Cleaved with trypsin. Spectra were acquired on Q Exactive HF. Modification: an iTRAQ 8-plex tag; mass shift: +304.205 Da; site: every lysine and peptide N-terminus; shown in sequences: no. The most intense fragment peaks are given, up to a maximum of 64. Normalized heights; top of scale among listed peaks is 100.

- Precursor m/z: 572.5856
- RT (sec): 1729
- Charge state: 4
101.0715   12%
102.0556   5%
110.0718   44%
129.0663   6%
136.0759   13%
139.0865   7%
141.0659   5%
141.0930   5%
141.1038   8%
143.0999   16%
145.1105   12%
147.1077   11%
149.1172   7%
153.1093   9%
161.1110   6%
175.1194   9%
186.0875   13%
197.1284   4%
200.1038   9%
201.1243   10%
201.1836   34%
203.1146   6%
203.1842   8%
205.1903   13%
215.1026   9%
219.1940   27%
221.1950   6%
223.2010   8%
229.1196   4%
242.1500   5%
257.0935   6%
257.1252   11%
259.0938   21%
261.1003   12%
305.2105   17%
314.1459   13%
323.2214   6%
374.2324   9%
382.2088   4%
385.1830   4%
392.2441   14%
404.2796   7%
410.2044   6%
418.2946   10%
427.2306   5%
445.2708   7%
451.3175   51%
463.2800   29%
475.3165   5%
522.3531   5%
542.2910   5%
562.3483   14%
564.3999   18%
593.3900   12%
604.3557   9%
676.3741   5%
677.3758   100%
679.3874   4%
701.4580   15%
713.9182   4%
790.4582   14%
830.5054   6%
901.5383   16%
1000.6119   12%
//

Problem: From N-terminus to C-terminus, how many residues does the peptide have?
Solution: Number of residues: 17.

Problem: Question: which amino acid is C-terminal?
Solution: Residue: lysine (K).

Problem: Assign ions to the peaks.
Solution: 451.3175 y1 +K, 564.3999 y2 +I, 701.4580 y3 +H, 830.5054 y4 +E, 901.5383 y5 +A, 1000.6119 y6 +V, 713.9182 y11(2+), 392.2441 b1 +S, 463.2800 b2 +A, 562.3483 b3 +V, 677.3758 b4 +D, 790.4582 b5 +L, 445.2708 b2-18, 129.0663 int AG, 186.0875 int AGG, 200.1038 int AQ, 201.1243 int DL-28, 215.1026 int VD, 229.1196 int DL, 242.1500 int QI, 257.1252 int GAQ, 314.1459 int GGAQ, 101.0715 imm(Q), 102.0556 imm(E), 110.0718 imm(H), 305.2105 cleaved tag

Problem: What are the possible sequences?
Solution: SAVDLAGGAQIVAEHIK
Confidence: 0.99

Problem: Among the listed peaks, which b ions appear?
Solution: b1, b2, b3, b4 and b5.

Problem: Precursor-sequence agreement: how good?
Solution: Calculated m/z: 572.5862; error: -1.1 ppm.

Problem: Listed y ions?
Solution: y1, y2, y3, y4, y5, y6 and y11.